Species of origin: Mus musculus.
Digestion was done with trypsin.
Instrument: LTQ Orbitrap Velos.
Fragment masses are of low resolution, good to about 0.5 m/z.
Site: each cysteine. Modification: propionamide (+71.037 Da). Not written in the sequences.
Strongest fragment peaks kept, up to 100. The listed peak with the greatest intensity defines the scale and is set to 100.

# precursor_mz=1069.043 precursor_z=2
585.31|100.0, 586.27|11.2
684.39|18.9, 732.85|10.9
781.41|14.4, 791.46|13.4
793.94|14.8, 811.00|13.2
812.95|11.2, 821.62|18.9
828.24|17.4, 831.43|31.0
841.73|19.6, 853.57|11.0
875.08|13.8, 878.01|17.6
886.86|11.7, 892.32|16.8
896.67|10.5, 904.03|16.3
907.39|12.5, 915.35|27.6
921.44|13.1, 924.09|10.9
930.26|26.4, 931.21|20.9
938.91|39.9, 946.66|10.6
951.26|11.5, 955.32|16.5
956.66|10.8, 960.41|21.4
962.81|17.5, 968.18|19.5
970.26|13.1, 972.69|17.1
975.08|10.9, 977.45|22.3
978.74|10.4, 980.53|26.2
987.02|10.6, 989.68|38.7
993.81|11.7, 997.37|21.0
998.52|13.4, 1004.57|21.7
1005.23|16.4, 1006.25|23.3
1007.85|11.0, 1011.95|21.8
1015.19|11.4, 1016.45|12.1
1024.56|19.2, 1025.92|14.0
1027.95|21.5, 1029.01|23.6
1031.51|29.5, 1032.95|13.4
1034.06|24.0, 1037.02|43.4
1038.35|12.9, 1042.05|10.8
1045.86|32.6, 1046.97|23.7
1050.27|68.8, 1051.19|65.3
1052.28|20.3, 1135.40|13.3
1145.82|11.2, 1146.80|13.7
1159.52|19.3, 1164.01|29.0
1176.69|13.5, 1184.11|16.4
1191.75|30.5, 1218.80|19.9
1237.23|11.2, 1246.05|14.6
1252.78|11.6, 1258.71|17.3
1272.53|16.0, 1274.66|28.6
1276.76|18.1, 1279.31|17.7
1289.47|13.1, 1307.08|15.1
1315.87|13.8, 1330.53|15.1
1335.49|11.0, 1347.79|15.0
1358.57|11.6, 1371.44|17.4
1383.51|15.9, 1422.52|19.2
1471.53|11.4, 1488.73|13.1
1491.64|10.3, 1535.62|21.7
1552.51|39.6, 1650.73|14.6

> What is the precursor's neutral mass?
Mass (neutral) 2136.071 Da, computed as (m/z − 1.00728) × 2.

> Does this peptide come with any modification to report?
Yes, specifically oxidation on M8 and oxidation on M13.

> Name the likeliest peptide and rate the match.
- FIGAVNNM[+15.9949]DQTVM[+15.9949]VPSLLR - almost certain, 99%

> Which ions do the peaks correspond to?
585.31 is y5 | 938.91 is y17^2 | 1552.51 is b14 | 831.43 is y7 | 1031.51 is y9 | 1274.66 is y11 | 1535.62 is y13 or b14-NH3 | 1159.52 is y10 | 684.39 is y6 | 1289.47 is b12-NH3 | 586.27 is y5 13C

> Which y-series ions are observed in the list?
y5, y6, y7, y9, y10, y11 and y17.

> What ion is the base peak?
m/z: 585.31 | Ion: y5 | Description: the last 5 residues (PSLLR), charge 1+

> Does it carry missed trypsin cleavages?
No, none.

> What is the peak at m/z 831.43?
The signal at m/z 831.43 corresponds to y7, namely the last 7 residues (MVPSLLR), charge 1+.